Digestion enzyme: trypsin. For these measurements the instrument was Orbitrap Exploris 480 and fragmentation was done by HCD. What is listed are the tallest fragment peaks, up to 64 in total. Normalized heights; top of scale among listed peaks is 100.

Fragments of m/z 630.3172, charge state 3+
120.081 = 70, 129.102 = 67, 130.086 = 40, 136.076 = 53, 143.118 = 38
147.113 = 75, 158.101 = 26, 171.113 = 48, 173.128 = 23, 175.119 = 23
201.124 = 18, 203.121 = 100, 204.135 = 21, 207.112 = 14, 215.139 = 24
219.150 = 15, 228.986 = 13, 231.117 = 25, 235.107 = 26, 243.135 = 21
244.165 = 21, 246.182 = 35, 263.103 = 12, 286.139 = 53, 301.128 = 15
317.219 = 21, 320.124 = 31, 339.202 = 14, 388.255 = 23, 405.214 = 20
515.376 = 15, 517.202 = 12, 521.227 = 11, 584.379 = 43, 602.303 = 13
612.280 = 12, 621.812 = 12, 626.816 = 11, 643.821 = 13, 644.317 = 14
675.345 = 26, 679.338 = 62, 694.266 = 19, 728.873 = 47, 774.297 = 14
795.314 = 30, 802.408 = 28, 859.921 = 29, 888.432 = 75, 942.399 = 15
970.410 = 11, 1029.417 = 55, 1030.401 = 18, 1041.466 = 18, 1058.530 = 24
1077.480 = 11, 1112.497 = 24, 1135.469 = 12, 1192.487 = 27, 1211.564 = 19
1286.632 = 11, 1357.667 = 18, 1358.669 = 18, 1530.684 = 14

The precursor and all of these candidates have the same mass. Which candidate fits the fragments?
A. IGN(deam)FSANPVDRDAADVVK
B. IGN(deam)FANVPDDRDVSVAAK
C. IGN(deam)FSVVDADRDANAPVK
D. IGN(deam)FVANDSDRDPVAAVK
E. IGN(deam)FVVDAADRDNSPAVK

(D)

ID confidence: 99%
Annotated peaks:
m/z 147.113: y1
m/z 246.182: y2
m/z 317.219: y3
m/z 388.255: y4
m/z 244.165: y5^2
m/z 584.379: y6
m/z 1286.632: y12
m/z 643.821: y12^2
m/z 1357.667: y13
m/z 679.338: y13^2
m/z 728.873: y14^2
m/z 802.408: y15^2
m/z 859.921: y16^2
m/z 888.432: y17^2
m/z 171.113: b2
m/z 286.139: b3
m/z 129.102: y1-H2O
m/z 130.086: y1-NH3
m/z 143.118: a2
m/z 235.107: int. N(deam)F-CO
m/z 263.103: int. N(deam)F
m/z 320.124: int. GN(deam)F
m/z 339.202: int. PVAA
m/z 120.081: F immonium
m/z 644.317: y12^2 13C
m/z 1358.669: y13 13C